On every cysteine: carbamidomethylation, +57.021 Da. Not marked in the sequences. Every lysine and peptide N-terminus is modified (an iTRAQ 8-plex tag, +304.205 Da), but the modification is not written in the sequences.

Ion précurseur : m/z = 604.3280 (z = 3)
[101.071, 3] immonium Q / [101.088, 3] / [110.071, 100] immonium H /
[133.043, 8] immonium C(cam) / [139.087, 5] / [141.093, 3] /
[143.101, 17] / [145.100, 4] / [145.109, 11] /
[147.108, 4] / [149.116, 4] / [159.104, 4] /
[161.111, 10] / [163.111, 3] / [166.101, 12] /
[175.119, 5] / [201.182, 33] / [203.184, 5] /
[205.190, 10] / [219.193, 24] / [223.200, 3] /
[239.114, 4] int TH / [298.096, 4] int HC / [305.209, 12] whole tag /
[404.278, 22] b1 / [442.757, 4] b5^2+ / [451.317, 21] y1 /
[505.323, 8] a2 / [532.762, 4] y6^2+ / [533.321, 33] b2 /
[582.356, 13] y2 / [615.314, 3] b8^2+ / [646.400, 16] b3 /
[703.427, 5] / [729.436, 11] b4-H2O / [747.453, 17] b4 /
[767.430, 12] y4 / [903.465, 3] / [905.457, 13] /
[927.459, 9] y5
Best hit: VEITHCGQMK
Est. probability: 0.99
Other contenders: none
Precursor error: -3.8 ppm
Explained intensity: 63%
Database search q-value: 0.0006
Protein match: Argonaute (C9V4A2)
Location: 57-66
Organism: Ctenopharyngodon idella
Observed mass: 1809.962 Da
Residues whose order the peaks leave open: G7-Q8

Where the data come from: Peptides were generated by digestion with trypsin. Recorded on Q Exactive.